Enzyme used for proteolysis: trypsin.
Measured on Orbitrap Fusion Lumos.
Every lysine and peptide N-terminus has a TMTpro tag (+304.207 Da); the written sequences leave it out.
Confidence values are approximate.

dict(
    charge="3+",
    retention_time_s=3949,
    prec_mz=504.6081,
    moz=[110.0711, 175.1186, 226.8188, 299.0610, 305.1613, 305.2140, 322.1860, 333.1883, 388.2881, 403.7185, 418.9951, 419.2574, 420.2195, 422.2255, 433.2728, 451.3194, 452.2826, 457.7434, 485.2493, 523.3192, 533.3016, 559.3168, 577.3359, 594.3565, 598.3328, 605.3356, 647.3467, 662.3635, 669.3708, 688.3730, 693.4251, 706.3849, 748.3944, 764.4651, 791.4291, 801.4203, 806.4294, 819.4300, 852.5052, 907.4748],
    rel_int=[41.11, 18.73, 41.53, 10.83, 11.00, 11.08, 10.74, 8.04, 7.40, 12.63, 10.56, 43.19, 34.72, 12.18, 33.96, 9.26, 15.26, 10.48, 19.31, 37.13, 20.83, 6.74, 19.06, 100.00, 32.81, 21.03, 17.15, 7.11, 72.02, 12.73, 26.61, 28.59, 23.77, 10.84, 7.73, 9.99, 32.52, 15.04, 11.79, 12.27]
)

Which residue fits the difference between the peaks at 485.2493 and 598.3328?
The interval measures 113.0835 and matches leucine or isoleucine (L/I), residue mass 113.0841.

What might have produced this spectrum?
1) NWTHAIYFR | 0.99

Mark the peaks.
175.1186 y1 +R; 322.1860 y2 +F; 485.2493 y3 +Y; 598.3328 y4 +I; 669.3708 y5 +A; 806.4294 y6 +H; 403.7185 y6++; 907.4748 y7 +T; 419.2574 b1 +N; 605.3356 b2 +W; 706.3849 b3 +T; 422.2255 b4++ +H; 457.7434 b5++ +A; 305.1613 y2-NH3; 688.3730 b3-H2O; 577.3359 a2; 110.0711 immonium H; 305.2140 cleaved tag
Probably mixed in: FAAVATNLSTGR [z=3] - 333.1883 y3; 420.2195 y4; 523.3192 b2; 533.3016 y5; 594.3565 b3; 647.3467 y6; 693.4251 b4; 748.3944 y7; 764.4651 b5; 819.4300 y8